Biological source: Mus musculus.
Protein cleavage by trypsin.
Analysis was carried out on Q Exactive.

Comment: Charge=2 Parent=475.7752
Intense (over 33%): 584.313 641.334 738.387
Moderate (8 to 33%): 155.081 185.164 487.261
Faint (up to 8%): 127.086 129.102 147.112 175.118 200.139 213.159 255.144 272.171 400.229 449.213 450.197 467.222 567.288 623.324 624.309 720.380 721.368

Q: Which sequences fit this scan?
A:
#1 VLPGPSQPR 0.99

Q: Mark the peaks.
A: {"175.118": "y1", "272.171": "y2", "400.229": "y3", "487.261": "y4", "584.313": "y5", "641.334": "y6", "738.387": "y7", "213.159": "b2", "255.144": "y2-NH3", "567.288": "y5-NH3", "623.324": "y6-H2O", "624.309": "y6-NH3", "720.380": "y7-H2O", "185.164": "a2", "127.086": "int. PG-CO", "155.081": "int. PG", "467.222": "int. PGPSQ"}

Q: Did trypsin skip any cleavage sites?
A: No missed cleavages.

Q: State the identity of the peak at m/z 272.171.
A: The peak at m/z 272.171 is y2: the last 2 residues (PR), charge 1+.

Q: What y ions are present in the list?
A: y1, y2, y3, y4, y5, y6 and y7.

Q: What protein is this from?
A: LIM domain-binding protein 3 (Ldb3, Q9JKS4), residues 182 to 190.